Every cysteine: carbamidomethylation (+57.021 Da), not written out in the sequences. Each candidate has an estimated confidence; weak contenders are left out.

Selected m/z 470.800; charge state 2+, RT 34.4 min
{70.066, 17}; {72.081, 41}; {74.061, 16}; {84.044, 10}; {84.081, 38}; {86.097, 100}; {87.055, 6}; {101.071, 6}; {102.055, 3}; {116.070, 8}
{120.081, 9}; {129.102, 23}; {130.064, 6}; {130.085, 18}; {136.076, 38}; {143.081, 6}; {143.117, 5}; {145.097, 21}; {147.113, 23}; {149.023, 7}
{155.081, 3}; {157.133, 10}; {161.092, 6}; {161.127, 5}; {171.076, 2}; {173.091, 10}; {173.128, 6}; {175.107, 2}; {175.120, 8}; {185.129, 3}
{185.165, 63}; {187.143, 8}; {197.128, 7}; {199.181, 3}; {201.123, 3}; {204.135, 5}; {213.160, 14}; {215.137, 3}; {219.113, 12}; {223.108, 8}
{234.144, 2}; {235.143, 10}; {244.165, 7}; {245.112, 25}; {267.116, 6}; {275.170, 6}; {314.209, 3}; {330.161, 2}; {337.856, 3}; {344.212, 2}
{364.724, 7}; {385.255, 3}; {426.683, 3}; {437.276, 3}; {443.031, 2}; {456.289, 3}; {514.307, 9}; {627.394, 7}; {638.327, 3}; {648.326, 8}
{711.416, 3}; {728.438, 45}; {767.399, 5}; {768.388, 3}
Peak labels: 147.113: y1 +K; 244.165: y2 +P; 514.307: y4 +NR; 627.394: y5 +L; 728.438: y6 +T; 364.724: y6++; 213.160: b2 +VI; 314.209: b3 +T; 129.102: y1-H2O; 130.085: y1-NH3; 711.416: y6-NH3; 185.165: a2; 187.143: internal IT-CO; 197.128: internal IT-H2O; 215.137: internal IT; 70.066: imm(P); 72.081: imm(V); 74.061: imm(T); 84.081: imm(K-NH3); 86.097: imm(L/I); 87.055: imm(N)
Peptide matches: {"VITLNRPK": "strong"}
Chemical formula: C42H77N13O11
Monoisotopic mass: 939.5866 Da
Bonds covered: 5 of 7
Source protein: Small ribosomal subunit protein mS47 (EHD3, P28817)
Position in protein: 49-56
Taxon: Saccharomyces cerevisiae
Precursor neutral mass: 939.585 Da

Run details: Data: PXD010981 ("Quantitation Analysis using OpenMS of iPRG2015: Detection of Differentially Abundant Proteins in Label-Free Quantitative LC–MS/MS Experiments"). The biological source of the sample is Saccharomyces cerevisiae. Sample conditions: strain: S288c (ATCC 204508); material: tryptic digest of whole cells with spiked-in protein digests; spike-in mixture: sample 1. Enzyme used for proteolysis: trypsin. The instrument was Q Exactive, and the fragmentation method was HCD.